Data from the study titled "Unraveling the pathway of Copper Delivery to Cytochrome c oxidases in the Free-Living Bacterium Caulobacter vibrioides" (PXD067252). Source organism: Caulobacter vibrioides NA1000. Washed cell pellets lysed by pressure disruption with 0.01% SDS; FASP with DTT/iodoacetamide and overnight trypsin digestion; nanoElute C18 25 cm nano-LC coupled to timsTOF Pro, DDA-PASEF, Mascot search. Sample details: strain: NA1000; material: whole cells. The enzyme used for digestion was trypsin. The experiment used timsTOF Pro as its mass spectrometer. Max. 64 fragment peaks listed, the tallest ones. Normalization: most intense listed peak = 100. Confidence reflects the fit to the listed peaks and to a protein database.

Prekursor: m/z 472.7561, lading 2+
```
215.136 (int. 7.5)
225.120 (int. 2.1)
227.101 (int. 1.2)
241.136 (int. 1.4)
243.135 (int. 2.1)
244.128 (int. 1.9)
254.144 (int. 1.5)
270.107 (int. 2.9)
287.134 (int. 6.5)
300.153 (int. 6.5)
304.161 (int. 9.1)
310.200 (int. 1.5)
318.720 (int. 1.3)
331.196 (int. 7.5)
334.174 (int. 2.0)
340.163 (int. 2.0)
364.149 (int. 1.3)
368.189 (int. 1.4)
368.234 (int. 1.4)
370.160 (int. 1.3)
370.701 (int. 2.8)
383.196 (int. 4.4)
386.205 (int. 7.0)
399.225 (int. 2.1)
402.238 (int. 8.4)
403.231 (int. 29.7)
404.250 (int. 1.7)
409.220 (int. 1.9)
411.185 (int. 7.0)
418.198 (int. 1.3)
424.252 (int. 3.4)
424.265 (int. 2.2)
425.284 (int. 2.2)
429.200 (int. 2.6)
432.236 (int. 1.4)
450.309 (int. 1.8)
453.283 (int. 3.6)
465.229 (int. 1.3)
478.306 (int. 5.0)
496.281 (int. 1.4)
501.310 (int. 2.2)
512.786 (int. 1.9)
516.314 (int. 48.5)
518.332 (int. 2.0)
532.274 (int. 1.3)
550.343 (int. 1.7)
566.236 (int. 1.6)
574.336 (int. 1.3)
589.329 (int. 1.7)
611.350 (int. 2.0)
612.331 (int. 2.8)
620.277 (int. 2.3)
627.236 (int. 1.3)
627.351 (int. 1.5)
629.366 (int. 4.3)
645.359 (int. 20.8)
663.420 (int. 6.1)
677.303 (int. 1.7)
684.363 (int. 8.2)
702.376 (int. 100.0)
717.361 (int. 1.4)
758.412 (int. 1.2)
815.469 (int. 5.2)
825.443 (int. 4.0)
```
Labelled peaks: y6 = 702.376; y4 = 516.314; y3 = 403.231; y5 = 645.359; y2 = 304.161; y6-18 = 684.363; a2 = 215.136; b4-18 = 411.185; y3-17 = 386.205; b3 = 300.153; y2-17 = 287.134; y7 = 815.469; b4 = 429.200; b2 = 243.135; b2-18 = 225.120; y7-18^2 = 399.225; y5-18 = 627.351
Best hit: EIGEIVER
Estimated probability: 0.99
Modifications: none | Molecular formula: C40H69N11O15 | Monoisotopic mass: 943.4975 Da | Explained intensity: 70% | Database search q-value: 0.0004 | Taxon: Caulobacter vibrioides | Order not fixed by the main ion series: E7-R8